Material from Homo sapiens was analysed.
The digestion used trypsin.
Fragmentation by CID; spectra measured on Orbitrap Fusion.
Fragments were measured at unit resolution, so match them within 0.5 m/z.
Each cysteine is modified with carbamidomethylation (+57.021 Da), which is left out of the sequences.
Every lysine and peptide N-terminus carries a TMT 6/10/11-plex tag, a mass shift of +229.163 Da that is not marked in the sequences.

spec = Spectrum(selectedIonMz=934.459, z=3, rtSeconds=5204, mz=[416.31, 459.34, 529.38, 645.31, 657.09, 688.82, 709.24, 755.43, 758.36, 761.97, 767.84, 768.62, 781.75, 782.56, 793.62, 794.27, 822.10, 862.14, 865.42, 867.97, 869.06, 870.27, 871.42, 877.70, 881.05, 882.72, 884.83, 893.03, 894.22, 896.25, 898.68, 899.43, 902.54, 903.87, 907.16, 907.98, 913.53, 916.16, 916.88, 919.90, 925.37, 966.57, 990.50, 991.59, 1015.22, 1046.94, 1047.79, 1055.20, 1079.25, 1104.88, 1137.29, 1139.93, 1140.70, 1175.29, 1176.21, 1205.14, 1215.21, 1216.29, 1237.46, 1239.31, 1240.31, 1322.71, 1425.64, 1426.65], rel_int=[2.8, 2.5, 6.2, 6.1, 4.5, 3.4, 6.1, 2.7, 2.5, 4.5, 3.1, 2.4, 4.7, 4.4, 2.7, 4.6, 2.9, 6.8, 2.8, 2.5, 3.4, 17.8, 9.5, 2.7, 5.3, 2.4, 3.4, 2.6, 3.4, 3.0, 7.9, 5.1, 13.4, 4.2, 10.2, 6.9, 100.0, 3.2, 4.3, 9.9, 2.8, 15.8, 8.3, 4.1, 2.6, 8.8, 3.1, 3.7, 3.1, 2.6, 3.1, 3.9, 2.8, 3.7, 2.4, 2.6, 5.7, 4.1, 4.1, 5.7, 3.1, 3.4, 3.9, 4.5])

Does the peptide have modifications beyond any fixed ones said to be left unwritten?
Yes, record oxidation on M19.

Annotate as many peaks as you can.
y4 709.24, y8 1239.31, y14(2+) 966.57, b5 755.43, b6 870.27, b11 1425.64, b12(2+) 781.75, b15(2+) 990.50, b16(2+) 1046.94, b18(2+) 1139.93, b6 13C 871.42, y8 13C 1240.31

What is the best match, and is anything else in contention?
VSLPEDGQCPLHCEQIGEM[+15.9949]K, 99%

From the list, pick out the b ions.
b5, b6, b11, b12, b15, b16 and b18.

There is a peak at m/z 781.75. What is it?
The signal at m/z 781.75 corresponds to b12(2+), namely the first 12 residues (VSLPEDGQCPLH), charge 2+.